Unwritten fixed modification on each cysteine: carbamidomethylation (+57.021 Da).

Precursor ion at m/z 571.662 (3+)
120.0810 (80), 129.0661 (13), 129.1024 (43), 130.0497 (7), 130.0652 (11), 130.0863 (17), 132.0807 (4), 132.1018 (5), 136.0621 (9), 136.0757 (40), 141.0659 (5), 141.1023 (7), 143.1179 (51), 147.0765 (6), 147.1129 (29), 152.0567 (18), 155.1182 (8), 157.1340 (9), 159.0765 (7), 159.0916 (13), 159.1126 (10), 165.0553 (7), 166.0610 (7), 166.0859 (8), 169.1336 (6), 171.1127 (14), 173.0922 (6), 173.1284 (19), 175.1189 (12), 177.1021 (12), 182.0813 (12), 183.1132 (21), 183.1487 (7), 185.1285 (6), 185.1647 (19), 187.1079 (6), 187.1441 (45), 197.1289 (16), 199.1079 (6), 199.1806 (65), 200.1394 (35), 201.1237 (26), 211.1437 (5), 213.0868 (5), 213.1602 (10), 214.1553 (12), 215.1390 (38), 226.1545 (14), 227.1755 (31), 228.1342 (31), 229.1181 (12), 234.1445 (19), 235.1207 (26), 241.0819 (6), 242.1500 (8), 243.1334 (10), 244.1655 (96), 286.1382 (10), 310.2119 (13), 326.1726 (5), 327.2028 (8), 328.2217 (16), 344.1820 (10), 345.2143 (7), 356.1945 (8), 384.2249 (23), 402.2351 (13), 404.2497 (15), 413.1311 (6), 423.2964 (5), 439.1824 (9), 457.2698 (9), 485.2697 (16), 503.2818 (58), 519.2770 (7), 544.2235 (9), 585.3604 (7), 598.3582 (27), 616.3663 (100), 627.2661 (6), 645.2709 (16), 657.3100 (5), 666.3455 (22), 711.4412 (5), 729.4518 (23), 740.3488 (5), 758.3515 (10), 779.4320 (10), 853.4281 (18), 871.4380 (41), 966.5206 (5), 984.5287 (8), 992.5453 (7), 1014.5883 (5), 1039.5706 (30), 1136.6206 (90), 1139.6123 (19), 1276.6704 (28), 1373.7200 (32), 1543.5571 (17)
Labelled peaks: [(616.3663, "y6"), (244.1655, "y2"), (199.1806, "a2"), (503.2818, "y5"), (129.1024, "y1-H2O"), (871.4380, "b8"), (227.1755, "b2"), (147.1129, "y1"), (598.3582, "y6-H2O"), (729.4518, "y7"), (384.2249, "y4-H2O"), (853.4281, "b8-H2O"), (130.0863, "y1-NH3"), (485.2697, "y5-H2O"), (328.2217, "b3"), (226.1545, "y2-H2O"), (310.2119, "b3-H2O"), (402.2351, "y4"), (286.1382, "int(GDL)"), (344.1820, "int(TLE)"), (327.2028, "y3-H2O"), (984.5287, "b9"), (345.2143, "y3"), (966.5206, "b9-H2O"), (711.4412, "y7-H2O"), (423.2964, "b4-H2O"), (326.1726, "int(TLE-H2O)"), (1014.5883, "y10")]
Peptide matches: {"IITLEEGDLILTGTPK": "firm"}
PTMs: none; Theoretical neutral mass: 1711.9608 Da; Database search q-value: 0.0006; Source protein: Oxaloacetate tautomerase FAHD1, mitochondrial (Fahd1, Q8R0F8); Measured neutral mass: 1711.964 Da

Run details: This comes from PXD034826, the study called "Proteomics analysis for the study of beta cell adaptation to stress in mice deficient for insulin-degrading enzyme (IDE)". Organism of origin: Mus musculus. Experimental condition: strain: NOD; material: pancreatic islets. The protein sample was treated with trypsin for digestion. Data were collected on timsTOF. The software merged each recognised isotope cluster into one peak at charge 1.